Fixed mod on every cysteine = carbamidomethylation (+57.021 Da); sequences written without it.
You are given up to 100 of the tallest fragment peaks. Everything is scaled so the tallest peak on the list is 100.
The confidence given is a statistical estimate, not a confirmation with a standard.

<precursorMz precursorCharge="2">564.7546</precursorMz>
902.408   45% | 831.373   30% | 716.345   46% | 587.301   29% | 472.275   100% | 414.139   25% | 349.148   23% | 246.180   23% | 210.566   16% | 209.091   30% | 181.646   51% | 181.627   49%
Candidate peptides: {"EPADEDPEVK": 0.99}
Modified residues: none
Formula: C47H73N11O21
Monoisotopic mass: 1127.4982 Da
Bond coverage: 6 of 9
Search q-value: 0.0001
Species: Saccharomyces cerevisiae
Measured neutral mass: 1127.495 Da
Residues whose order the peaks leave open: E1-P2, P7-E8, V9-K10
Fragment matches: 472.275 [y4], 716.345 [y6], 902.408 [y8], 831.373 [y7], 209.091 [b2-18], 587.301 [y5], 246.180 [y2]

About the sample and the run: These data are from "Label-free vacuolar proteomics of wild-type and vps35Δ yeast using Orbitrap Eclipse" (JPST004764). Species of origin: Saccharomyces cerevisiae. Peptides were generated by digestion with trypsin. Acquisition: HCD on Orbitrap Eclipse.